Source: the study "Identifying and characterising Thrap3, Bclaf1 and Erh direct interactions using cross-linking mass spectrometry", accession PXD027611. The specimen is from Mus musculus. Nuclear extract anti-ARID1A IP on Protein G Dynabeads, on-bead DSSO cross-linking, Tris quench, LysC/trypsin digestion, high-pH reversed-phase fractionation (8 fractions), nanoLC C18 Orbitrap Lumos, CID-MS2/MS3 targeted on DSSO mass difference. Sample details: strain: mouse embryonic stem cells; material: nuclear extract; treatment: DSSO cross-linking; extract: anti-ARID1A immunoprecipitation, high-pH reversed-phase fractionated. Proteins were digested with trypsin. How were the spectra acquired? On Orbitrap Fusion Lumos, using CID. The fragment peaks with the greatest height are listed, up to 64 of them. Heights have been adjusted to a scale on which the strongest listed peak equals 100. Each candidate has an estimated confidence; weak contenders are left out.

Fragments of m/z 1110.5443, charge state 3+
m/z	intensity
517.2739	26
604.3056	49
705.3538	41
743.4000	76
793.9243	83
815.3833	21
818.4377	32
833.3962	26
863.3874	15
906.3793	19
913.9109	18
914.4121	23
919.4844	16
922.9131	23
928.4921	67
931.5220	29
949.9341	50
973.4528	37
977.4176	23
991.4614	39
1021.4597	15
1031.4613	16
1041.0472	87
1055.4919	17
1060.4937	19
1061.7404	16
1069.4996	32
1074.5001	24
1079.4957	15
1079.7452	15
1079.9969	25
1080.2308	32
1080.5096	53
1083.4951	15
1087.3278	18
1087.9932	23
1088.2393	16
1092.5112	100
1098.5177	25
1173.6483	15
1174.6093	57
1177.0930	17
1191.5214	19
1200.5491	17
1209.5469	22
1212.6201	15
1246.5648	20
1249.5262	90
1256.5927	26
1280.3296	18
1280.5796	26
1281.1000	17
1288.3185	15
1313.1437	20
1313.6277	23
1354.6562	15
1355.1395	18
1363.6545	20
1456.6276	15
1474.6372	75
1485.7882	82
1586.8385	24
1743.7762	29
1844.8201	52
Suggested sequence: FGAM(+15.99)GGGGPSAAGGGTPQPTATPTLN(+0.98)QLLTSPSSAR (prob. 0.65); alternatively FGAM(+15.99)GGGGPSAAGGGTPQPTATPTLNQ(+0.98)LLTSPSSAR (prob. 0.25); alternatively other (prob. 0.10)
Organism: Mus musculus
Marked peaks for the leading candidate: 517.2739 y5; 604.3056 y6 +S; 705.3538 y7 +T; 818.4377 y8 +L; 931.5220 y9 +L; 1174.6093 y11 +N(+0.98)Q; 1485.7882 y14 +PTL; 743.4000 y14^2; 1586.8385 y15 +T; 793.9243 y15^2; 928.4921 y18^2 +PTA; 1041.0472 y20^2 +PQ; 1212.6201 y25^2; 906.3793 b11; 977.4176 b12 +A; 1249.5262 b16; 1474.6372 b18 +PQ; 1743.7762 b21 +PTA; 1844.8201 b22 +T; 919.4844 y18-18^2; 1456.6276 b18-18